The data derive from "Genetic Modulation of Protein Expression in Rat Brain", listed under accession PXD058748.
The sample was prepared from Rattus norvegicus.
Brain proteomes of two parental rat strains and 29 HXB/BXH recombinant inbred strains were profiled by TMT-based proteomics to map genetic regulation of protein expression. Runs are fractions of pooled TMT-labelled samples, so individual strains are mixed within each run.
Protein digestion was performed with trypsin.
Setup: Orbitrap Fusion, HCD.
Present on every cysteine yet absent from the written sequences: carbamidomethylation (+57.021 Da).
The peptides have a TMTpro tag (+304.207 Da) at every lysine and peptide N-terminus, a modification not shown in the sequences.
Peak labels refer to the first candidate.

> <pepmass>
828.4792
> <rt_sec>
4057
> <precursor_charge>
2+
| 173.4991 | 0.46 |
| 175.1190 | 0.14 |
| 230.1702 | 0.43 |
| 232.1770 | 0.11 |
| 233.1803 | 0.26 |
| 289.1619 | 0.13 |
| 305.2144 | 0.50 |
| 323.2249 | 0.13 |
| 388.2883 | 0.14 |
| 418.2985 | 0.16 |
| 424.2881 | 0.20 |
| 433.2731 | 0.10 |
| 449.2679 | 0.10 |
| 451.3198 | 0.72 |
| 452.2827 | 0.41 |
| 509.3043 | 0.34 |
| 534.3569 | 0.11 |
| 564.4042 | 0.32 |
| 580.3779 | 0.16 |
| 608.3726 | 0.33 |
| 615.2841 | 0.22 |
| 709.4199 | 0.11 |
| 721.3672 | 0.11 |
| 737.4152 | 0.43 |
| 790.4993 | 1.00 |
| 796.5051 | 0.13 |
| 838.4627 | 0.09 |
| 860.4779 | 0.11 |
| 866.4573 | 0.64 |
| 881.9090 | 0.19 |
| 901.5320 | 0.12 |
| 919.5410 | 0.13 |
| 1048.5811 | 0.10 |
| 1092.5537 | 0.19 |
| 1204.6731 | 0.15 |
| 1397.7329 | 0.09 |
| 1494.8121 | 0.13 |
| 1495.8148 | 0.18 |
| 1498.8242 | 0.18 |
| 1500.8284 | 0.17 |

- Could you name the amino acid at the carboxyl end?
  That is lysine (K).

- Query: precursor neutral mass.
  1654.944 Da, from (m/z − 1.00728) × 2.

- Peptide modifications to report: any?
  None.

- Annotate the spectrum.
  451.3198 y1; 564.4042 y2; 790.4993 y4; 919.5410 y5; 1048.5811 y6; 1204.6731 y8; 452.2827 b1; 509.3043 b2; 608.3726 b3; 737.4152 b4; 866.4573 b5; 1092.5537 b7; 901.5320 y5-H2O; 424.2881 a1; 580.3779 a3; 709.4199 a4; 838.4627 a5; 305.2144 intact tag

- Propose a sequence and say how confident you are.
  FGVEEPELK
Estimated confidence: confident, 99%
Other contenders: -